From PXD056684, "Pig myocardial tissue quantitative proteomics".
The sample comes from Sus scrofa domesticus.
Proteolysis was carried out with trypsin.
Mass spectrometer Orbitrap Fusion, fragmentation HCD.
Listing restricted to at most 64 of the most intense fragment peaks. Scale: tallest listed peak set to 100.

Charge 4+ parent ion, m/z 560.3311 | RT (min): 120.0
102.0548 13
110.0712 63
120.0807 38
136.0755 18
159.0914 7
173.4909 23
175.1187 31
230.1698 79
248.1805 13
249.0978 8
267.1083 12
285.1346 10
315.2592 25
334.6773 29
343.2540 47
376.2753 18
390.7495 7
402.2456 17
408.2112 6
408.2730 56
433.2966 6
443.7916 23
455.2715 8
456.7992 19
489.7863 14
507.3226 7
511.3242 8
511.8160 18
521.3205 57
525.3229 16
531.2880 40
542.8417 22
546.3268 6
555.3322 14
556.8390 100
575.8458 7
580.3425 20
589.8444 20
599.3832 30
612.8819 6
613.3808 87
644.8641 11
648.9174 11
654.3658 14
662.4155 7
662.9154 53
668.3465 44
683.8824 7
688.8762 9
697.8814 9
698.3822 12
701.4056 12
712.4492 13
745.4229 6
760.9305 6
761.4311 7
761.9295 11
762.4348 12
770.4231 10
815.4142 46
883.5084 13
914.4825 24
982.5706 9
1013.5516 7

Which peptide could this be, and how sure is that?
[+229.1629]-IPDK[+229.1629]EALVVFHENIR (99%)

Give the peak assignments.
102.05 immonium E, 110.07 immonium H, 120.08 immonium F, 175.12 y1, 230.17 whole tag, 249.10 int HE-H2O, 267.11 int HE, 285.13 int FH, 315.26 a1, 334.68 y5++, 343.25 b1, 402.25 y3, 408.21 y6++, 456.80 b4++, 521.32 b5++, 531.29 y4, 555.33 b3, 556.84 b6++, 613.38 b7++, 662.92 b8++, 668.35 y5, 712.45 b9++, 770.42 int PDK[+229.1629]EA, 815.41 y6, 883.51 int PDK[+229.1629]EAL, 914.48 y7, 1013.55 y8

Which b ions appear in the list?
b1, b3, b4, b5, b6, b7, b8 and b9.

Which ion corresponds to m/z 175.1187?
The identity of the m/z 175.1187 peak is y1: the last residue (R), charge 1+.

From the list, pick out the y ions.
y1, y3, y4, y5, y6, y7 and y8.

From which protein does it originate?
Medium-chain acyl-CoA ligase ACSF2, mitochondrial (ACSF2, A0A8D1GYE4), residues 211 to 225; the same sequence is also encoded elsewhere (other genes: 29).